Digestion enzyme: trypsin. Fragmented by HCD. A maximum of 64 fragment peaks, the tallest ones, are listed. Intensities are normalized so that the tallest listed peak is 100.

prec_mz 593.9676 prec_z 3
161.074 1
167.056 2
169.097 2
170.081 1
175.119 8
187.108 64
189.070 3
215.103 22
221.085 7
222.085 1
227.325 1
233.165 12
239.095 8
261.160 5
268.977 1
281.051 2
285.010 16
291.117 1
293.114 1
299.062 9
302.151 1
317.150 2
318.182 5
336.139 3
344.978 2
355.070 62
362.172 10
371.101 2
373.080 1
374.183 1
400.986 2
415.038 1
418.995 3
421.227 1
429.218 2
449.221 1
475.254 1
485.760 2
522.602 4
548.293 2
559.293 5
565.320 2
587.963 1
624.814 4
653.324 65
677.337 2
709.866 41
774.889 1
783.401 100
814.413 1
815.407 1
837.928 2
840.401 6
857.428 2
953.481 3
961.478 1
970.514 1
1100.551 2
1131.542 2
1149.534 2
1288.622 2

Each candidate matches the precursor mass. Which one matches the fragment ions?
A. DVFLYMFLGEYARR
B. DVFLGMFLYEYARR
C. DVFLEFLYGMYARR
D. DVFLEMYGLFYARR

Choice B, DVFLGMFLYEYARR. Matched fragment ions of the b and y series: 8 for A, 14 for B, 8 for C and 8 for D.

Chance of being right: 0.99
Fragment annotation:
| m/z | ion |
|---|---|
| 783.401 | y12²⁺ |
| 653.324 | y10²⁺ |
| 187.108 | a2 |
| 709.866 | y11²⁺ |
| 215.103 | b2 |
| 233.165 | FL-CO internal |
| 362.172 | b3 |
| 175.119 | y1 |
| 840.401 | y6-NH3 |
| 559.293 | y8²⁺ |
| 261.160 | FL internal |
| 318.182 | FLG internal |
| 624.814 | y9²⁺ |
| 522.602 | y12³⁺ |
| 336.139 | GMF internal |
| 189.070 | GM internal |
| 953.481 | y7-NH3 |
| 857.428 | y6 |
| 677.337 | y5-NH3 |
| 1288.622 | y10-NH3 |
| 565.320 | y4 |
| 548.293 | y4-NH3 |
| 1100.551 | y8-NH3 |
| 429.218 | y6²⁺ |
| 485.760 | y7²⁺ |
| 587.963 | p-H2O³⁺ |
| 293.114 | YE internal |
| 161.074 | GM-CO internal |
| 449.221 | FLGM internal |
| 970.514 | y7 |
| 475.254 | b4 |
| 774.889 | y12-NH3²⁺ |
| 302.151 | LGM internal |